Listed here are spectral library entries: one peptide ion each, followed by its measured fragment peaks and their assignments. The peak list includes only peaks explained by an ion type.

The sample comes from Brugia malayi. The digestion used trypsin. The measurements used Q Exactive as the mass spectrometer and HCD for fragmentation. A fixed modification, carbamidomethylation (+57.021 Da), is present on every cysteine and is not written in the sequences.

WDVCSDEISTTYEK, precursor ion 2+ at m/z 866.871
129.102	21	y1-H2O
130.086	16	y1-NH3
133.043	23	imm(C(cam))
136.075	26	imm(Y)
147.112	18	y1
159.091	96	imm(W)
237.123	16	internal TY-CO
245.076	12	internal DE
258.144	24	y2-H2O
260.106	12	internal VC
265.117	11	internal TY
274.118	12	a2
276.154	16	y2
302.112	100	b2
332.108	14	internal SDE
345.085	12	internal CSD-H2O
363.096	17	internal CSD
401.181	26	b3
439.217	22	y3
492.138	13	internal CSDE
540.265	18	y4
641.312	14	y5
728.343	50	y6
841.427	19	y7
858.359	11	precursor-NH3^2
970.468	14	y8
1085.498	15	y9
1172.529	38	y10
1332.558	39	y11
1431.625	14	y12
Probability correct: 99%